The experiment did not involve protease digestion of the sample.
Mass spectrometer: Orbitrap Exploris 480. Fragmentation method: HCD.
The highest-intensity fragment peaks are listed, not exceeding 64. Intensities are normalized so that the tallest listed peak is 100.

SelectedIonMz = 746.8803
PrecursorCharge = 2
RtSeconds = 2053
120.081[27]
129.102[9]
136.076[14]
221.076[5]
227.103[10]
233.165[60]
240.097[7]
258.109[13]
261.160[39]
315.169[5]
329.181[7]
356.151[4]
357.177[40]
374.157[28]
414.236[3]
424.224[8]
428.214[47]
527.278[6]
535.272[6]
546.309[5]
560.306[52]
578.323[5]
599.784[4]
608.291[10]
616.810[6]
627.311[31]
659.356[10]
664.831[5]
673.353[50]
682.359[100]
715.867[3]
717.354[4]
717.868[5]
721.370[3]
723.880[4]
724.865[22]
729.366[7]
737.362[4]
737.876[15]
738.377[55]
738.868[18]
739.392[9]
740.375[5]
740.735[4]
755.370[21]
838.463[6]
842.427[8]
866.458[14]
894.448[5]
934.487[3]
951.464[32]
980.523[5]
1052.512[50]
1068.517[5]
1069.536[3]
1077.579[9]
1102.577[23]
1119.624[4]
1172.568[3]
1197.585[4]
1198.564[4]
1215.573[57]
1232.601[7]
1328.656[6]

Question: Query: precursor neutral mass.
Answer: Take the m/z, subtract 1.00728, multiply what remains by 2, and you get 1491.746 Da.

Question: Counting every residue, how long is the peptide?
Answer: It has 12 residues.

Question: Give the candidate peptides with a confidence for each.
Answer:
#1 FLYTGRQPRPEE - 99%

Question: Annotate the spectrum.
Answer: [(120.08, "Imm-F"), (136.08, "Imm-Y"), (227.10, "internal PE"), (233.17, "a2"), (261.16, "b2"), (356.15, "y3-H2O"), (374.16, "y3"), (424.22, "b3"), (535.27, "y9 2+"), (560.31, "b9 2+"), (608.29, "y10-NH3 2+"), (616.81, "y10 2+"), (627.31, "y5"), (664.83, "b11-NH3 2+"), (673.35, "b11 2+"), (721.37, "b6-NH3"), (737.36, "y6-H2O"), (737.88, "parent-H2O 2+"), (738.38, "parent-NH3 2+"), (755.37, "y6"), (838.46, "a7"), (866.46, "b7"), (894.45, "y7-NH3"), (951.46, "y8-NH3"), (1052.51, "y9-NH3"), (1069.54, "y9"), (1102.58, "b9-NH3"), (1119.62, "b9"), (1215.57, "y10-NH3"), (1232.60, "y10"), (1328.66, "b11-NH3")]

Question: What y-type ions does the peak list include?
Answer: y3, y5, y6, y9 and y10.

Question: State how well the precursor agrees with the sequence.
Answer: The calculated m/z equals 746.8808; accordingly, the error equals -0.7 ppm.